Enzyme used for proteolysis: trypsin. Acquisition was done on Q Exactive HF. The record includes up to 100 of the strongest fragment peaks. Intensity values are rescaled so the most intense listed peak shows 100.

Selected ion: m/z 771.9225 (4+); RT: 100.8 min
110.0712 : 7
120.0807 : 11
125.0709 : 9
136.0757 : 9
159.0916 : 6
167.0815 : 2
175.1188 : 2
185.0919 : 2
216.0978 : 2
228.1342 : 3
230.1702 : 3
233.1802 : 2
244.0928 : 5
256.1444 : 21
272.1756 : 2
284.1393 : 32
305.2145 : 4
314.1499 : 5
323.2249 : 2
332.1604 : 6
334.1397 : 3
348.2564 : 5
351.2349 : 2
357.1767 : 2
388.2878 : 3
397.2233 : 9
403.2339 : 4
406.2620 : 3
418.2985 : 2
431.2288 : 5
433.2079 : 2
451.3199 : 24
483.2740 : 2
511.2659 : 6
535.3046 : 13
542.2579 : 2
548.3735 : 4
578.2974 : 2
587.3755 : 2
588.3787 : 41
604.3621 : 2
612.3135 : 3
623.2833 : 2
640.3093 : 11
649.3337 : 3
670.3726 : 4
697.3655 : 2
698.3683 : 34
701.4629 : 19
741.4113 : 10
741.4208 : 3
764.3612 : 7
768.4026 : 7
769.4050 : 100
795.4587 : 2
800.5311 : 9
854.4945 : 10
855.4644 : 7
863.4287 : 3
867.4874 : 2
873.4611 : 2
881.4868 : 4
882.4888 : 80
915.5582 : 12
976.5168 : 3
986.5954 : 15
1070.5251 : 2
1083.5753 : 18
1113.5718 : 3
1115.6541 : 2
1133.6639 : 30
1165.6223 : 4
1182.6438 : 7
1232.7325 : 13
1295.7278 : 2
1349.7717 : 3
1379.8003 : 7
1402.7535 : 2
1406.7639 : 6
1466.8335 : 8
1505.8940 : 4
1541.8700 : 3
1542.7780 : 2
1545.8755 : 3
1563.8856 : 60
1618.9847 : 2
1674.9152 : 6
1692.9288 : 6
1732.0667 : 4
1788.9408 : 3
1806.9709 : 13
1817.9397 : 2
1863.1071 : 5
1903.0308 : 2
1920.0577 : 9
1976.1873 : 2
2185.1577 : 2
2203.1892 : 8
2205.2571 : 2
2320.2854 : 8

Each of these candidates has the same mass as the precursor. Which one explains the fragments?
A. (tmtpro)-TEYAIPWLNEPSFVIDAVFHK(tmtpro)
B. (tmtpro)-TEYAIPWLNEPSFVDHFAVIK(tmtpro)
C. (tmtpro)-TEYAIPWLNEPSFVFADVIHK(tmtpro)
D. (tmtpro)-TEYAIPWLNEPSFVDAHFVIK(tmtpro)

Answer: C, (tmtpro)-TEYAIPWLNEPSFVFADVIHK(tmtpro). Matching the b and y ions to the spectrum gives 17 for A, 16 for B, 22 for C and 16 for D.

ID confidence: very high
Ion assignments:
* 110.0712 = Imm-H
* 120.0807 = Imm-F
* 136.0757 = Imm-Y
* 159.0916 = Imm-W
* 167.0815 = internal PS-H2O
* 185.0919 = internal PS
* 216.0978 = internal NE-CO
* 228.1342 = internal LN
* 244.0928 = internal NE
* 256.1444 = internal PW-CO
* 284.1393 = internal PW
* 305.2145 = cleaved tag
* 314.1499 = internal PSF-H2O
* 332.1604 = internal PSF
* 334.1397 = internal FAD
* 351.2349 = y3 2+
* 357.1767 = internal LNE
* 397.2233 = internal IPW
* 406.2620 = b1
* 431.2288 = internal PSFV
* 433.2079 = internal VFAD
* 451.3199 = y1
* 511.2659 = internal PWLN
* 535.3046 = b2
* 578.2974 = internal PSFVF
* 588.3787 = y2
* 640.3093 = internal PWLNE
* 649.3337 = internal PSFVFA
* 670.3726 = a3
* 698.3683 = b3
* 701.4629 = y3
* 741.4113 = a4
* 769.4050 = b4
* 800.5311 = y4
* 854.4945 = a5
* 882.4888 = b5
* 915.5582 = y5
* 986.5954 = y6
* 1115.6541 = y7-H2O
* 1133.6639 = y7
* 1165.6223 = b7
* 1232.7325 = y8
* 1379.8003 = y9
* 1466.8335 = y10
* 1545.8755 = y11-H2O
* 1563.8856 = y11
* 1674.9152 = y12-H2O
* 1692.9288 = y12
* 1806.9709 = y13
* 1903.0308 = y14-NH3
* 1920.0577 = y14
* 2185.1577 = y16-H2O
* 2203.1892 = y16